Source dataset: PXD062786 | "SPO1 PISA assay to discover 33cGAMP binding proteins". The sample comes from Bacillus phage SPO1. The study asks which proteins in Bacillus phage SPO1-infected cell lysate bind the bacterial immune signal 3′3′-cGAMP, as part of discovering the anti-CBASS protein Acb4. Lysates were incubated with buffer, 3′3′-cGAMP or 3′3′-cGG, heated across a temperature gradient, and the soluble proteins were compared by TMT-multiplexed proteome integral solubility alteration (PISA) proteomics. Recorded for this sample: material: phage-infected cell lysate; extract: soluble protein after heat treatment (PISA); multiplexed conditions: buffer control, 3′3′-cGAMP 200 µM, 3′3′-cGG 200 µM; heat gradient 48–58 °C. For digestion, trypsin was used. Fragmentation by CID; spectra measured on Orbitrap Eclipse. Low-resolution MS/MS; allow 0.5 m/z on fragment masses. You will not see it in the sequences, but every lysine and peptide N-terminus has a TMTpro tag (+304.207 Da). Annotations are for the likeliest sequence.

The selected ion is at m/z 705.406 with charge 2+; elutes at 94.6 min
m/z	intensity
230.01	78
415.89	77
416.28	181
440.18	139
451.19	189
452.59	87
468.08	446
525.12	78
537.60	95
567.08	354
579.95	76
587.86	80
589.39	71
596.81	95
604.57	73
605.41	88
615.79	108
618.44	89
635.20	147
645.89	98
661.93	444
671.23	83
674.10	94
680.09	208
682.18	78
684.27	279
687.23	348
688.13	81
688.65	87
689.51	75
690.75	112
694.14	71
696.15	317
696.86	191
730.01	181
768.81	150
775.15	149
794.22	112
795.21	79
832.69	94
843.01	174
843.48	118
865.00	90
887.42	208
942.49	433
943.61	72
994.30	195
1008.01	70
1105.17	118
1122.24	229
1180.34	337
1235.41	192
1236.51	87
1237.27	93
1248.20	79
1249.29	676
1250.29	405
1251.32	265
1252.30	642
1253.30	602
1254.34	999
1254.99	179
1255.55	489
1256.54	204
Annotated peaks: y3 +QIR = 415.89; y6 +NAE = 730.01; y7 +L = 843.01; y8 +V = 942.49; b1 +Y = 468.08; b2 +V = 567.08; b3 +L = 680.09; b4 +N = 794.22; b6 +AE = 994.30; b7 +Q = 1122.24; b8 +I = 1235.41; a1 = 440.18; parent-H2O 2+ = 696.15; y8 isotope = 943.61; b8 isotope = 1236.51
First choice: YVLNAEQIR
Reliability: confident
Close rivals: none found
Modifications: only the fixed ones; Chemical formula: C57[13C]7H105N15[15N]2O18; Calculated mass: 1408.7999 Da; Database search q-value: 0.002; Observed mass: 1408.797 Da; Residues whose order the peaks leave open: A5-E6